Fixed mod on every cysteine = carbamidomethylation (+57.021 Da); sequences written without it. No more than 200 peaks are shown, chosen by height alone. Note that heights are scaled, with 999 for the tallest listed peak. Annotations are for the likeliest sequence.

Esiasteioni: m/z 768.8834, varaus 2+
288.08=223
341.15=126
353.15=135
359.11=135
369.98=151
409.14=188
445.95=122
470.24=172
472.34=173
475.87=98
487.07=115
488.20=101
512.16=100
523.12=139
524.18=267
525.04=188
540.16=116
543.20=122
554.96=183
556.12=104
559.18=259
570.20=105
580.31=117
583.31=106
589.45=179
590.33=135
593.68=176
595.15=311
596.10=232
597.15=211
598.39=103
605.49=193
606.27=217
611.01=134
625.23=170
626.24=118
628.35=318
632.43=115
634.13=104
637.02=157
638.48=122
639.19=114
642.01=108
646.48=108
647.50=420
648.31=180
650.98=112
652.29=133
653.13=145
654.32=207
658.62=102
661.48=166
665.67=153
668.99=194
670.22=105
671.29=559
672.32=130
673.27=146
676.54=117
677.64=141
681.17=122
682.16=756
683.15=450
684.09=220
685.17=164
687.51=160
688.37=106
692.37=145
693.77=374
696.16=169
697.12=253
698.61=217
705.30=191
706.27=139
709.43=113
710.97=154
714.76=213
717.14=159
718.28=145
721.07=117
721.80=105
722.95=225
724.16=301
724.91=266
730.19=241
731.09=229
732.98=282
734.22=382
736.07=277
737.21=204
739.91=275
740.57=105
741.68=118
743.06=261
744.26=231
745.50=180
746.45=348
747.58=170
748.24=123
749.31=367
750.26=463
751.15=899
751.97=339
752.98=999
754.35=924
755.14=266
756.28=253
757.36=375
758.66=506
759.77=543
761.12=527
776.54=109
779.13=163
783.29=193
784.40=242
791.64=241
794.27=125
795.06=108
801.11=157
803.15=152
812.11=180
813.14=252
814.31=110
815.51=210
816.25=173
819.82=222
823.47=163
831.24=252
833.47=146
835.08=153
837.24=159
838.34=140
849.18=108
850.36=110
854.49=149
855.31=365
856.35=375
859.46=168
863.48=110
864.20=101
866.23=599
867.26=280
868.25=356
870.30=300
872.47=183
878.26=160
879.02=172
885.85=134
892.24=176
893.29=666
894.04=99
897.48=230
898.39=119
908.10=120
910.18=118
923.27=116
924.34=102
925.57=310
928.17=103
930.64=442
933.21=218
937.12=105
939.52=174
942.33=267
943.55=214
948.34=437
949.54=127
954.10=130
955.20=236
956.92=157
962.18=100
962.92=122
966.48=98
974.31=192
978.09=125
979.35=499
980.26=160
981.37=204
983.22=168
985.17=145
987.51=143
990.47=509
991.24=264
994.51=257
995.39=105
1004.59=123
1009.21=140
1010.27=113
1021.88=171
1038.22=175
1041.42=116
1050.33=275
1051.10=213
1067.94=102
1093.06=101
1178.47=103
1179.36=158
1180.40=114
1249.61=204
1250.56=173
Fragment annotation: 409.14 y3 +MMK | 524.18 y4 +D | 595.15 y5 +A | 682.16 y6 +S | 866.23 y8 +LA | 979.35 y9 +L | 1050.33 y10 +A | 1178.47 y11 +Q | 288.08 b2 +WT | 359.11 b3 +A | 487.07 b4 +Q | 671.29 b6 +AL | 784.40 b7 +L | 855.31 b8 +A | 942.33 b9 +S | 540.16 b5-H2O | 759.77 prec-H2O++ | 672.32 b6 isotope | 867.26 y8 isotope | 980.26 y9 isotope
Plausible peptides:
1. WTAQALLASADMMK (confidence 99%)
Chemical formula: C67H109N17O20S2
Precursor mass error: +3.0 ppm
Intensity explained: 14%
Cleavages seen: 10 of 13
Order not fixed by the main ion series: W1-T2, M12-K14

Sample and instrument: The protease here was trypsin. Ion dissociation was performed by CID. Fragment m/z values are accurate only to about 0.5.